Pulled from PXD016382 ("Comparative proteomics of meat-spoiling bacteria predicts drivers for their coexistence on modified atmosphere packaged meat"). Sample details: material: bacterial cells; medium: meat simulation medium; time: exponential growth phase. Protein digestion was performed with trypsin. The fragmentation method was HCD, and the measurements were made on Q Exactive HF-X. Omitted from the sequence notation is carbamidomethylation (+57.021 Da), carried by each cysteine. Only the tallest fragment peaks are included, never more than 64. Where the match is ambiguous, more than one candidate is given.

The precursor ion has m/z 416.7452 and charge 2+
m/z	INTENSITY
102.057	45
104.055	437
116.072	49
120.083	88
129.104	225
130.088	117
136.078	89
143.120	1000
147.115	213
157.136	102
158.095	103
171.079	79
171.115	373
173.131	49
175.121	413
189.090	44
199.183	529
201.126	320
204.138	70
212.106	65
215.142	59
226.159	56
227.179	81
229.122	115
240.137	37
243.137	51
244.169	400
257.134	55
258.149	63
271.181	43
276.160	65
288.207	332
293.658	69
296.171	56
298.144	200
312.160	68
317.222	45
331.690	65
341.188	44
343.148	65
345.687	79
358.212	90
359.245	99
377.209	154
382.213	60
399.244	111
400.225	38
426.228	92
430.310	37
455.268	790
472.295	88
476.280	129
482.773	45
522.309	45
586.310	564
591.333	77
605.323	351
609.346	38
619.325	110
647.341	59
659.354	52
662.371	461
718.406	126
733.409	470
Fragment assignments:
175.121 y1
288.207 y2
359.245 y3
522.309 y4
591.333 y5
296.171 y5++
662.371 y6
331.690 y6++
733.409 y7
171.115 b2
158.095 y1-NH3
271.181 y2-NH3
143.120 a2
212.106 AAS[Dehydrated] internal
136.078 Y immonium
Peptide call: VAAS[Dehydrated]YALR
Posterior probability: 90%
PTMs: dehydration on S4
Formula: C38H61N11O10
Mass error: +18.7 ppm
Bond coverage: 7 of 7
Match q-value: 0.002
Protein match: Elongation factor G (fusA, A0A1D2JVD7)
Location: 581-588
Protein's organism: Brochothrix thermosphacta
Observed mass: 831.476 Da
Residues whose order the peaks leave open: none